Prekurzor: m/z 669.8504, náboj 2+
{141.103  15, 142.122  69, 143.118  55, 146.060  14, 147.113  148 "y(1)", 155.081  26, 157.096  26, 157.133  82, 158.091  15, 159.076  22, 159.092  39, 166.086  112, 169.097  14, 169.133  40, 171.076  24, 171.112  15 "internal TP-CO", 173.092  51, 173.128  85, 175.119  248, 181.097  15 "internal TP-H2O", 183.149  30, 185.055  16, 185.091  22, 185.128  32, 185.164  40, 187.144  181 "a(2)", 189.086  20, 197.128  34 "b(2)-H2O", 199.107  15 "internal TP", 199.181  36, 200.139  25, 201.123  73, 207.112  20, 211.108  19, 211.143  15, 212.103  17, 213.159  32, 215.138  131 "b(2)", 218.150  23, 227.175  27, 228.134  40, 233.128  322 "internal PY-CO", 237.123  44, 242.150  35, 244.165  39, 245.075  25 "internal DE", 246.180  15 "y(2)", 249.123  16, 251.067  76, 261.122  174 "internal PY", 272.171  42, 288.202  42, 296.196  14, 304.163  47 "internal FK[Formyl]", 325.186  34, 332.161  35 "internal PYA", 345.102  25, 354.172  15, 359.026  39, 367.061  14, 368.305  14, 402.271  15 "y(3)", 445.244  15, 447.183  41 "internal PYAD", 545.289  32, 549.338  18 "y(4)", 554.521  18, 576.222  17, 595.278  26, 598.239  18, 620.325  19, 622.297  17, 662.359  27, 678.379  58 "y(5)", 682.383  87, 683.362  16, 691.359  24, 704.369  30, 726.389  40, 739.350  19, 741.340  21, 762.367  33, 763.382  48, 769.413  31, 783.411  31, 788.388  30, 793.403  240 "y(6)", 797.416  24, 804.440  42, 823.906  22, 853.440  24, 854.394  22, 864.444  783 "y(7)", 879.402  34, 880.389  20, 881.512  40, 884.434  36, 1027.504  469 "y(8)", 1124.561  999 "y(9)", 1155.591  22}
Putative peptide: LTPYADEFK[Formyl]VK
ID confidence: fairly confident, 90%
Runners-up: none
Elemental formula: C63H95N13O19
Theoretical neutral mass: 1337.6867 Da
Explained intensity: 58%
Bond coverage: 9 of 10
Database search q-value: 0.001
Organism: Homo sapiens

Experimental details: Sampled organism(s): Homo sapiens. The study compares the glomerular proteome of two forms of C3 glomerulopathy, dense deposit disease and C3 glomerulonephritis, to explain why deposits appear dense only in dense deposit disease. Glomeruli were laser-microdissected from kidney biopsies of patient cases and controls and analysed by label-free LC-MS/MS. Sample conditions: material: laser-microdissected glomeruli (FFPE kidney biopsy); clinical group: dense deposit disease. The protease here was trypsin.